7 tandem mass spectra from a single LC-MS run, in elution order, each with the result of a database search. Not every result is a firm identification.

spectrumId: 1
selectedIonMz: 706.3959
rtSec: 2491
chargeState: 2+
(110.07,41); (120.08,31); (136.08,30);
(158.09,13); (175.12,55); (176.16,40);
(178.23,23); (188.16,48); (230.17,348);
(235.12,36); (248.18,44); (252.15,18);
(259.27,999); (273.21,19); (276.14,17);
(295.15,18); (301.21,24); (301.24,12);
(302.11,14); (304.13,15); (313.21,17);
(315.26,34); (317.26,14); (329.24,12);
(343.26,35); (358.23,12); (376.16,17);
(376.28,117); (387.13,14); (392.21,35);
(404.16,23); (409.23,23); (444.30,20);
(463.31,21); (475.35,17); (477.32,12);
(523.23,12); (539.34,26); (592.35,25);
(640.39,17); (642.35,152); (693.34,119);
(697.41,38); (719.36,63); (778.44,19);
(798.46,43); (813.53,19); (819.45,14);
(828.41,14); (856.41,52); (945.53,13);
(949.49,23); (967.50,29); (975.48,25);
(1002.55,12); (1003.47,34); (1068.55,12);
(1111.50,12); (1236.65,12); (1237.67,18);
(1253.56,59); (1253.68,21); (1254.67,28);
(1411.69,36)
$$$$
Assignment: [+229.1629]-ITPYDESK[+229.1629] as its M+1 isotope, probability 0.70
Interpreted peaks: {"376.28": "y1", "463.31": "y2", "592.35": "y3", "967.50": "y6", "1068.55": "y7", "343.26": "b1", "444.30": "b2", "819.45": "b5", "949.49": "y6-H2O", "315.26": "a1", "136.08": "imm Y", "230.17": "cleaved tag"}

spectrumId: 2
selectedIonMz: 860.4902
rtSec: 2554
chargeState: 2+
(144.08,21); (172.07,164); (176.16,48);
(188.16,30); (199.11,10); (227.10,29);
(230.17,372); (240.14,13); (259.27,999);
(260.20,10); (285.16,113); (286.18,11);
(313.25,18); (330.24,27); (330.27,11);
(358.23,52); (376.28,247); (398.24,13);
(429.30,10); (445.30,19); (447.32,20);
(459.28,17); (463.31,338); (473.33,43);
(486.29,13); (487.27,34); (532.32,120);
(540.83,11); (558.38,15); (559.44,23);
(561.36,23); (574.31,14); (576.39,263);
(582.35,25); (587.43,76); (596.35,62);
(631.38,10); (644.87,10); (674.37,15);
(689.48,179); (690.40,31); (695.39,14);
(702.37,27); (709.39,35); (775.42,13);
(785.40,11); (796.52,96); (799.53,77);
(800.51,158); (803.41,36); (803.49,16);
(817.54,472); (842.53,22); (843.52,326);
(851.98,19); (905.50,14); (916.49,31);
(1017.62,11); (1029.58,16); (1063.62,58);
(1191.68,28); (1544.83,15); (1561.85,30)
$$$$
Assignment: [+229.1629]-QESQTLIENAK[+229.1629] as its M+1 isotope, probability 0.90
Elemental formula: C68[13C]8H129N17[15N]2O25; Explained intensity: 20%; Backbone bonds with an ion: 10 of 10; Order taken from the database: none
Interpreted peaks: {"376.28": "y1", "447.32": "y2", "561.36": "y3", "690.40": "y4", "803.49": "y5", "1017.62": "y7", "358.23": "b1", "487.27": "b2", "574.31": "b3", "702.37": "b4", "803.41": "b5", "916.49": "b6", "1029.58": "b7", "429.30": "y2-H2O", "785.40": "b5-H2O", "330.24": "a1", "459.28": "a2", "674.37": "a4", "775.42": "a5", "230.17": "cleaved tag"}

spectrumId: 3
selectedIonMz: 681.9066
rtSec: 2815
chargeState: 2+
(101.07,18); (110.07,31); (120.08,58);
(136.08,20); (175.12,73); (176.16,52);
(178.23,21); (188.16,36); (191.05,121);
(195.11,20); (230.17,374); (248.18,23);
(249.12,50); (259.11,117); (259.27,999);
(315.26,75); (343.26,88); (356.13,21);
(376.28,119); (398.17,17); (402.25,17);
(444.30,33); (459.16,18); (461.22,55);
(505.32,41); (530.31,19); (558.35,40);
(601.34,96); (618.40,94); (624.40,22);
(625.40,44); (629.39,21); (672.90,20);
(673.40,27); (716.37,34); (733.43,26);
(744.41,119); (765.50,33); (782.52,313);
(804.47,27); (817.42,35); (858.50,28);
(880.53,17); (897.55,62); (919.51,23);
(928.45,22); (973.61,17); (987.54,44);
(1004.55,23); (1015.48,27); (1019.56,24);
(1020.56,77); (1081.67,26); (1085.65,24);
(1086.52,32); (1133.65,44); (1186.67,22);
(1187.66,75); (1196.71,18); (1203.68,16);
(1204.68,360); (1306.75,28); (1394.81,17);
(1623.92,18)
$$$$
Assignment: [+229.1629]-LTNADLEK[+229.1629] as its M+1 isotope, probability 0.99
Elemental formula: C54[13C]8H106N12[15N]2O19; Explained intensity: 26%; Backbone bonds with an ion: 7 of 7; Order taken from the database: none
Interpreted peaks: {"376.28": "y1", "505.32": "y2", "618.40": "y3", "733.43": "y4", "804.47": "y5", "1019.56": "y7", "343.26": "b1", "444.30": "b2", "558.35": "b3", "629.39": "b4", "744.41": "b5", "315.26": "a1", "230.17": "cleaved tag", "1020.56": "y7 isotope"}

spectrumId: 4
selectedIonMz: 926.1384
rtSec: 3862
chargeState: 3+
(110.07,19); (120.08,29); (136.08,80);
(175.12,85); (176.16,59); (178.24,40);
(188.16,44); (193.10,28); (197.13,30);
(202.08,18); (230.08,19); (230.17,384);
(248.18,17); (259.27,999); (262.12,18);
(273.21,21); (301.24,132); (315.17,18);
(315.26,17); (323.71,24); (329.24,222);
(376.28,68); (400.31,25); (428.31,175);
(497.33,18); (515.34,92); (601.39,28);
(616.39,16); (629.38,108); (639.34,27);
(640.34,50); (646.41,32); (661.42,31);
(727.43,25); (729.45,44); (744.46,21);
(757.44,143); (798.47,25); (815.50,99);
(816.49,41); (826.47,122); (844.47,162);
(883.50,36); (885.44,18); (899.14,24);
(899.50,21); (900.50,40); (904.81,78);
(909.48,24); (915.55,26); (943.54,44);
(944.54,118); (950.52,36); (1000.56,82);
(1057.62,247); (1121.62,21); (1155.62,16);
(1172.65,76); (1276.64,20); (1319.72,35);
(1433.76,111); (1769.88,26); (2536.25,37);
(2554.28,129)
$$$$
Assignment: [+229.1629]-VVSNQSVGYDNFDIEAM[+15.9949]K[+229.1629]ER as its M+1 isotope, probability 0.95; [+229.1629]-VVSNQSVGYDN[+0.9840]FDIEAM[+15.9949]K[+229.1629]ER, probability 0.05
Deamidation and a 13C precursor both add about 1 Da.
Elemental formula: C114[13C]8H193N29[15N]2O40S; Explained intensity: 56%; Backbone bonds with an ion: 11 of 19; Order taken from the database: Y9-D13, I14-M17, K18-E19
Interpreted peaks for the leading candidate: {"175.12": "y1", "661.42": "y3", "1121.62": "y7", "329.24": "b1", "428.31": "b2", "515.34": "b3", "629.38": "b4", "757.44": "b5", "844.47": "b6", "943.54": "b7", "1000.56": "b8", "744.46": "y4-CH4SO", "815.50": "y5-CH4SO", "944.54": "y6-CH4SO", "1057.62": "y7-CH4SO", "1172.65": "y8-CH4SO", "1319.72": "y9-CH4SO", "1433.76": "y10-CH4SO", "497.33": "b3-H2O", "826.47": "b6-H2O", "301.24": "a1", "400.31": "a2", "601.39": "a4", "729.45": "a5", "915.55": "a7", "315.17": "int. QSV", "120.08": "imm F", "136.08": "imm Y", "230.17": "cleaved tag"}

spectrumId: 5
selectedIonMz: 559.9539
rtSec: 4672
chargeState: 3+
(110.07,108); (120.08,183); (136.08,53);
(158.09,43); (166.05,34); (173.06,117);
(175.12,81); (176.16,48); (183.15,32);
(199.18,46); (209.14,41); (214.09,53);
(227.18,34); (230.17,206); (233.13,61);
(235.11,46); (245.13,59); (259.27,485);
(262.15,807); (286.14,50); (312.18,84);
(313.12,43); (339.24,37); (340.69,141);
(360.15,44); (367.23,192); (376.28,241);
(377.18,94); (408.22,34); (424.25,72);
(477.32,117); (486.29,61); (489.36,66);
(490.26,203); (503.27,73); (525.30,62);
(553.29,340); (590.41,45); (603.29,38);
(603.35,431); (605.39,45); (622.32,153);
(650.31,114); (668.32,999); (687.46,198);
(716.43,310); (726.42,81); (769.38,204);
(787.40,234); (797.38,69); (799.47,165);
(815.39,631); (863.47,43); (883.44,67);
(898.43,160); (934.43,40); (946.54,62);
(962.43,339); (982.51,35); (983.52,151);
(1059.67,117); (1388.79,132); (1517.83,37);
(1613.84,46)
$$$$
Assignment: [+229.1629]-HGEN[+0.9840]FM[+15.9949]ILLDSR, probability 0.99
Elemental formula: C70[13C]4H117N18[15N]O23S; Error: +0.2 ppm; Explained intensity: 66%; Backbone bonds with an ion: 11 of 11; Order taken from the database: none
Interpreted peaks: {"175.12": "y1", "262.15": "y2", "377.18": "y3", "490.26": "y4", "603.35": "y5", "716.43": "y6", "863.47": "y7", "367.23": "b1", "424.25": "b2", "553.29": "b3", "668.32": "b4", "815.39": "b5", "962.43": "b6", "158.09": "y1-NH3", "245.13": "y2-NH3", "360.15": "y3-NH3", "799.47": "y7-CH4SO", "946.54": "y8-CH4SO", "650.31": "b4-H2O", "797.38": "b5-H2O", "898.43": "b6-CH4SO", "339.24": "a1", "525.30": "a3", "787.40": "a5", "934.43": "a6", "199.18": "int. IL-CO", "227.18": "int. IL", "110.07": "imm H", "120.08": "imm F", "230.17": "cleaved tag"}

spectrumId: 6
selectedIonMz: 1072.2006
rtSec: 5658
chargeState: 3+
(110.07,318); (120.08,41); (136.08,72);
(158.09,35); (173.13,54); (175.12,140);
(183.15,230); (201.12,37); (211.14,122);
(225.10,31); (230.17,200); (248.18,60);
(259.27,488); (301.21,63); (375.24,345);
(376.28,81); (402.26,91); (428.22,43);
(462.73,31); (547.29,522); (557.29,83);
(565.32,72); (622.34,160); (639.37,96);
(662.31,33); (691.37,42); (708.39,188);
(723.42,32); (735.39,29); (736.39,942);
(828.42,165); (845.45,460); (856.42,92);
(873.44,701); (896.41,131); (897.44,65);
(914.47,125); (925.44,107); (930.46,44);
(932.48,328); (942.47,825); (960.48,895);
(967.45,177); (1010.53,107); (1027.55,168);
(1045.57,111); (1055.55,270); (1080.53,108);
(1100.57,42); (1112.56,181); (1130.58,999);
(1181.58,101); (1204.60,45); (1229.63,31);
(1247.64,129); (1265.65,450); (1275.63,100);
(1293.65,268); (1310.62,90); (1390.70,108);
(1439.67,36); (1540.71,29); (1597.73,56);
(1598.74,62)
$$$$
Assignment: [+229.1629]-ATYGNHSLGYPILGTEETLASFN[+0.9840]GDSLR as its M+1 isotope, probability 0.90
Elemental formula: C139[13C]4H218N35[15N]O48; Explained intensity: 82%; Backbone bonds with an ion: 22 of 27; Order taken from the database: L8-G9, S21-F22, G24-D25, S26-L27
Interpreted peaks: {"175.12": "y1", "375.24": "y3", "547.29": "y5", "662.31": "y6", "896.41": "y8", "967.45": "y9", "1080.53": "y10", "1181.58": "y11", "1310.62": "y12", "1439.67": "y13", "1540.71": "y14", "1597.73": "y15", "301.21": "b1", "402.26": "b2", "565.32": "b3", "622.34": "b4", "736.39": "b5", "873.44": "b6", "960.48": "b7", "1130.58": "b9", "1293.65": "b10", "1390.70": "b11", "158.09": "y1-NH3", "856.42": "b6-NH3", "428.22": "b6-H2O++", "942.47": "b7-H2O", "1055.55": "b8-H2O", "557.29": "b9-NH3++", "1275.63": "b10-H2O", "708.39": "a5", "845.45": "a6", "932.48": "a7", "1265.65": "a10", "173.13": "int. SL-CO", "183.15": "int. PI-CO", "201.12": "int. SL", "211.14": "int. PI", "225.10": "int. HS", "110.07": "imm H", "120.08": "imm F", "136.08": "imm Y", "230.17": "cleaved tag", "1598.74": "y15 isotope"}

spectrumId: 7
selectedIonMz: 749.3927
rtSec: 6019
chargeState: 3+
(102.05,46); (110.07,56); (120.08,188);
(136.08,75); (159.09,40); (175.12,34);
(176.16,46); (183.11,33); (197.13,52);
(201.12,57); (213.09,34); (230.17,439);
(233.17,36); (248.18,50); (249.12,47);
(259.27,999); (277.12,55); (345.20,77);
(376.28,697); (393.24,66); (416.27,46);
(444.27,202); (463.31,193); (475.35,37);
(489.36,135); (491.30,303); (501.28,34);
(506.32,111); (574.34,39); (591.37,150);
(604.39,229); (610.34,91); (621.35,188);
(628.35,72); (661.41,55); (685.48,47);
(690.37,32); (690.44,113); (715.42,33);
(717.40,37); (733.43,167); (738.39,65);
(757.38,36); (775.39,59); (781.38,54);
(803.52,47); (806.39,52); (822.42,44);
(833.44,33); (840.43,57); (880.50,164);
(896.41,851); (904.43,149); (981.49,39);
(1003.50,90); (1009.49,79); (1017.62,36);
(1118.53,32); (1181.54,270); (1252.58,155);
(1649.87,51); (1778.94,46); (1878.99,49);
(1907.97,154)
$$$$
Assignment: [+229.1629]-YLDC[+57.0215]DIGDALFEIDK[+229.1629] as its M+1 isotope, probability 0.99
Elemental formula: C95[13C]8H159N19[15N]2O32S; Explained intensity: 53%; Backbone bonds with an ion: 13 of 14; Order taken from the database: G7-D8
Interpreted peaks: {"376.28": "y1", "491.30": "y2", "604.39": "y3", "733.43": "y4", "880.50": "y5", "393.24": "b1", "506.32": "b2", "621.35": "b3", "781.38": "b4", "896.41": "b5", "1009.49": "b6", "1181.54": "b8", "1252.58": "b9", "715.42": "y4-H2O", "981.49": "a6", "249.12": "int. FE-CO", "277.12": "int. FE", "102.05": "imm E", "120.08": "imm F", "136.08": "imm Y", "230.17": "cleaved tag"}

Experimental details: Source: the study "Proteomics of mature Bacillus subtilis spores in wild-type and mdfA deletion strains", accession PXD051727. Source organism: Bacillus subtilis PY79. Enzyme: trypsin. Instrument: Orbitrap Fusion.